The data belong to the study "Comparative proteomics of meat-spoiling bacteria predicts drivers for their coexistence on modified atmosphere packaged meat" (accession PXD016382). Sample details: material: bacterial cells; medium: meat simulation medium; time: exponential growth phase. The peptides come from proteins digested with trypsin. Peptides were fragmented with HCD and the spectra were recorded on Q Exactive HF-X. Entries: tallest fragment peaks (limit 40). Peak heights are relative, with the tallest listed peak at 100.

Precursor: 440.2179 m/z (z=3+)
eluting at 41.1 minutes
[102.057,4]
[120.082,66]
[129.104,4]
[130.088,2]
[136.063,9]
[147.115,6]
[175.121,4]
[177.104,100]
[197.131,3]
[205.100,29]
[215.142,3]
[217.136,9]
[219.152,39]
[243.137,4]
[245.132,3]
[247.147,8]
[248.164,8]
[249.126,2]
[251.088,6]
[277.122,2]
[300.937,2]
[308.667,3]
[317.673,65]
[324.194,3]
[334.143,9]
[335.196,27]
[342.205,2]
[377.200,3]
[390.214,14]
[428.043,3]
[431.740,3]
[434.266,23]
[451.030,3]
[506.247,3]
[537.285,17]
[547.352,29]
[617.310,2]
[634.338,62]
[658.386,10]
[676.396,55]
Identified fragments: {"175.12": "y1 +R", "377.20": "y3 +AM", "506.25": "y4 +E", "102.06": "immonium E", "120.08": "immonium F"}
Leading candidate: TNIHEAFEAMR
Assignment confidence: 90%
Alternatives: none in contention
PTMs: none
Formula: C56H87N17O18S
Theoretical neutral mass: 1317.6136 Da
Precursor mass error: +13.9 ppm
Bonds covered: 3 of 10
Source protein: PTS cellobiose transporter subunit IIA (KII88_03080, A0AB35FXZ0)
Species: Leuconostoc gelidum
Precursor neutral mass: 1317.632 Da